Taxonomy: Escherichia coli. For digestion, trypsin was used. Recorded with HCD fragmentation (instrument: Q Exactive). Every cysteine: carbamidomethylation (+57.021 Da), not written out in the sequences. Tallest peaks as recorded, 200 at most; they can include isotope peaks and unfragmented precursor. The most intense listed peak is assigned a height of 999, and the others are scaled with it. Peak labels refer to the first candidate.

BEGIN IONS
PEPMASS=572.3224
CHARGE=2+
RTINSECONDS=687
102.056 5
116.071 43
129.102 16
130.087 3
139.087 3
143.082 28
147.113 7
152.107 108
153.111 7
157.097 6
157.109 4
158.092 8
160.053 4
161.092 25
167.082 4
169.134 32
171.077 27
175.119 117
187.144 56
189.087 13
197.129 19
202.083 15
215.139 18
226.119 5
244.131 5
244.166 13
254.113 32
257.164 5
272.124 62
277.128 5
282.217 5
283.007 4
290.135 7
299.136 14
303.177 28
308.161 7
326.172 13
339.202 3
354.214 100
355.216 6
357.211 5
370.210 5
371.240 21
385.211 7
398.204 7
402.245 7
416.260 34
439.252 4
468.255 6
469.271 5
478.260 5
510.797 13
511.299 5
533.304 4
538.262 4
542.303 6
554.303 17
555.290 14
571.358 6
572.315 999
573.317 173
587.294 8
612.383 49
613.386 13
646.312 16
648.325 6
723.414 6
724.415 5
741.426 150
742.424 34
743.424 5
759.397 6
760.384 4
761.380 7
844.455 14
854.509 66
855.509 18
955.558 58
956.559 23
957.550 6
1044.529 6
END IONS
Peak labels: 175.119: y1, 303.177: y2, 416.260: y3, 612.383: y4, 741.426: y5, 854.509: y6, 955.558: y7, 189.087: b2, 290.135: b3, 157.109: y1-18, 158.092: y1-17, 723.414: y5-18, 171.077: b2-18, 272.124: b3-18, 385.211: b4-18, 161.092: a2, 187.144: int. TI-28, 197.129: int. TI-18, 215.139: int. TI, 308.161: int. EK[Crotonyl]-18, 326.172: int. EK[Crotonyl], 439.252: int. IEK[Crotonyl], 102.056: Imm-E, 613.386: y4 13C, 724.415: y5-18 13C, 742.424: y5 13C, 743.424: y5 13C2, 855.509: y6 13C, 956.559: y7 13C
Candidate: STTIEK[Crotonyl]IQR
Reliability: very strong
Matched intensity: 32%; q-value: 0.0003; Measured neutral mass: 1142.630 Da; Stretches of unproven order: S1-T2